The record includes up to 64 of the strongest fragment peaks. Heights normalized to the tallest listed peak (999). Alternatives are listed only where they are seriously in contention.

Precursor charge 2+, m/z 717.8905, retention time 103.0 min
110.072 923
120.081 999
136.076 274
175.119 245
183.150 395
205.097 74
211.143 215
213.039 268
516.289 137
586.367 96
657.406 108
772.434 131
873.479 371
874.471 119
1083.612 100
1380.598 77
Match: FGFPLTDAAAVVAR, probability 0.99
Error: -0.2 ppm
Backbone bonds with an ion: 7 of 13
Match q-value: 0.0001
Order not fixed by the main ion series: F1-G2, P4-L5, A9-A13
Assignments:
| m/z | ion |
|---|---|
| 175.119 | y1 |
| 586.367 | y6 |
| 657.406 | y7 |
| 772.434 | y8 |
| 873.479 | y9 |
| 1083.612 | y11 |
| 205.097 | b2 |
| 183.150 | internal PL-CO |
| 211.143 | internal PL |
| 120.081 | F immonium |

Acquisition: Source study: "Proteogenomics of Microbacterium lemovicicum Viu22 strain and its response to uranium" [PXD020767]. Species of origin: Microbacterium sp. LEw-1055. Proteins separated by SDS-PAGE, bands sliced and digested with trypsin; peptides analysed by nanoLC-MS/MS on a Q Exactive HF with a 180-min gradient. Experimental condition: strain: Viu22. Protease used: trypsin. The measurements were made on Q Exactive HF.